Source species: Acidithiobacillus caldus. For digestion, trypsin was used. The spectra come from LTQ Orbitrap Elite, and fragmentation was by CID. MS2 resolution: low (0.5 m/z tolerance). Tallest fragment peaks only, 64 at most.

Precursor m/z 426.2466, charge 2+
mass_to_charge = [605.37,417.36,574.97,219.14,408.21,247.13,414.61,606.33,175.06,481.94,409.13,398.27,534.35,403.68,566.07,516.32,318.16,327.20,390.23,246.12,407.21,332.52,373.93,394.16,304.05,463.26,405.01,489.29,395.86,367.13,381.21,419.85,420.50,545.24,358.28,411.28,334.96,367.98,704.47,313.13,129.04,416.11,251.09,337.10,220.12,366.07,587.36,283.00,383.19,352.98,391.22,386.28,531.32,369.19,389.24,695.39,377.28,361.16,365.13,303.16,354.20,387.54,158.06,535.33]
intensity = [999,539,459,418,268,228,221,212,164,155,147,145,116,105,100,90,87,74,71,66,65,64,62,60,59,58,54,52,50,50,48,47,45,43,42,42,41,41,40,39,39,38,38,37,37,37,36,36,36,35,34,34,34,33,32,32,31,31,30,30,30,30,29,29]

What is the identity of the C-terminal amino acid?
Lysine (K).

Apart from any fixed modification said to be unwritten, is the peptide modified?
No, none.

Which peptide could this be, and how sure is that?
* FVAAMGKK	0.99

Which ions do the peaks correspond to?
* 605.37 = y6
* 417.36 = precursor-H2O++
* 219.14 = a2
* 247.13 = b2
* 606.33 = y6 M+1
* 534.35 = y5
* 516.32 = y5-H2O
* 318.16 = b3
* 463.26 = y4
* 704.47 = y7
* 389.24 = b4
* 535.33 = y5 M+1

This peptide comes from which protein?
peptidylprolyl isomerase (BAE30_05410, A0A1E7YXN6), residues 120 to 127; it is shared, with other genes numbering 1.

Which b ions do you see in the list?
b2, b3 and b4.

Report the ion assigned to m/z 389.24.
The peak at m/z 389.24 is assigned to b4, which represents the first 4 residues (FVAA), charge 1+.

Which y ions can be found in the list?
y4, y5, y6 and y7.